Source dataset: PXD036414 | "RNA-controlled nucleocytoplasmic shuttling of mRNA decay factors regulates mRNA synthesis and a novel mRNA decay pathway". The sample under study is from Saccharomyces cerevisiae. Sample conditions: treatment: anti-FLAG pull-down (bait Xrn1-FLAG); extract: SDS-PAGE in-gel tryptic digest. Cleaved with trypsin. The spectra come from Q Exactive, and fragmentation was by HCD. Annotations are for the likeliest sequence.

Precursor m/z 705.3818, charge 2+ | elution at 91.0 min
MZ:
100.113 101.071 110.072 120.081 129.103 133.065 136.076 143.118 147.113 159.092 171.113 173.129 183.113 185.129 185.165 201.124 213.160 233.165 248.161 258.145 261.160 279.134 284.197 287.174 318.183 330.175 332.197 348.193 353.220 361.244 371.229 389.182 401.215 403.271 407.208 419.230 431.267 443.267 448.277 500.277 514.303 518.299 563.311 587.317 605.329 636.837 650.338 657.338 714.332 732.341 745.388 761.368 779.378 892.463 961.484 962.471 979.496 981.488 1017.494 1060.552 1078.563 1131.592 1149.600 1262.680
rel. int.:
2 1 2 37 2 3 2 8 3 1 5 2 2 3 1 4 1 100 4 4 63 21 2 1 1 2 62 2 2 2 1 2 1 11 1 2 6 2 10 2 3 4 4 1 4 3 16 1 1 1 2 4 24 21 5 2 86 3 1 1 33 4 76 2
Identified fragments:
| m/z | ion |
|---|---|
| 147.11 | y_1 +K |
| 248.16 | y_2 +T |
| 361.24 | y_3 +L |
| 448.28 | y_4 +S |
| 650.34 | y_6 +SD |
| 779.38 | y_7 +E |
| 892.46 | y_8 +L |
| 979.50 | y_9 +S |
| 1078.56 | y_10 +V |
| 1149.60 | y_11 +A |
| 1262.68 | y_12 +I |
| 261.16 | b_2 +FI |
| 332.20 | b_3 +A |
| 431.27 | b_4 +V |
| 518.30 | b_5 +S |
| 129.10 | y_1-H2O |
| 761.37 | y_7-H2O |
| 961.48 | y_9-H2O |
| 1060.55 | y_10-H2O |
| 1131.59 | y_11-H2O |
| 233.17 | a_2 |
| 403.27 | a_4 |
| 143.12 | AV-CO internal |
| 171.11 | AV internal |
| 173.13 | SL-CO internal |
| 183.11 | SL-H2O internal |
| 185.13 | IA internal |
| 201.12 | SL internal |
| 258.15 | AVS internal |
| 284.20 | IAV internal |
| 371.23 | IAVS internal |
| 120.08 | Imm-F |
First choice: FIAVSLESDSLTK, very strong
Elemental formula: C63H104N14O22; Calculated monoisotopic mass: 1408.7450 Da; Matched intensity: 88%; Bond coverage: 11 of 12; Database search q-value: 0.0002; Source protein: 5'-3' exoribonuclease 1 (XRN1, P22147); Measured neutral mass: 1408.749 Da; Stretches of unproven order: S8-D9